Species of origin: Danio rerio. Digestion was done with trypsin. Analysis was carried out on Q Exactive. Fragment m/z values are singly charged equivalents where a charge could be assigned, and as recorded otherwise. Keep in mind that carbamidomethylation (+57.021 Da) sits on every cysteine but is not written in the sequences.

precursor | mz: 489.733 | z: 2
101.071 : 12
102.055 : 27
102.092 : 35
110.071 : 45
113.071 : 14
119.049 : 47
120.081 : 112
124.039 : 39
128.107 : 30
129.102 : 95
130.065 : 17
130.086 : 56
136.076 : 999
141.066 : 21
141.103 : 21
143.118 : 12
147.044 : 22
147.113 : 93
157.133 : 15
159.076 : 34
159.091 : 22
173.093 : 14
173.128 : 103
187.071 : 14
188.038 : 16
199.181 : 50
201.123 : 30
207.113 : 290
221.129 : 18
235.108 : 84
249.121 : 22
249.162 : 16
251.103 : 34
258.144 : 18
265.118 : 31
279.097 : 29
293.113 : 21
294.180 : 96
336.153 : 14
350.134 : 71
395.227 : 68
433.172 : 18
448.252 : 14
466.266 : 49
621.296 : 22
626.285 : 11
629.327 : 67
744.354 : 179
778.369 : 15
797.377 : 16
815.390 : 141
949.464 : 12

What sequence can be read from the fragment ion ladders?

Precursor m/z 489.733, charge 2+, neutral mass 977.451 Da.

The y series is read from the C-terminus and starts from water plus a proton (19.018):
y1 147.113: +128.095 = K
y2 294.180: +147.067 = F
y3 395.227: +101.047 = T
y4 466.266: +71.039 = A
y5 629.327: +163.061 = Y
y6 744.354: +115.027 = D
y7 815.390: +71.036 = A
Gap from the last y ion to MH+: 163.07 = Y

b series from the N-terminal end, starting value H+ (1.007):
b2 235.108: +234.101 = a gap (could be A + Y, or F + S, or H + P, in either order)
b3 350.134: +115.026 = D

The matched peptide is YADYATFK, calculated mass 977.449 Da.

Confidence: high, 99%
Explained peaks:
imm F: 120.081
y1-H2O: 129.102
y1-NH3: 130.086
imm Y: 136.076
y1: 147.113
int AD-CO: 159.076
int AT: 173.093
int AD: 187.071
a2: 207.113
int TF-CO: 221.129
b2: 235.108
int TF: 249.121
int DY-CO: 251.103
int DY: 279.097
y2: 294.180
int YAT: 336.153
b3: 350.134
y3: 395.227
y4-H2O: 448.252
y4: 466.266
y5: 629.327
y6: 744.354
y7-H2O: 797.377
y7: 815.390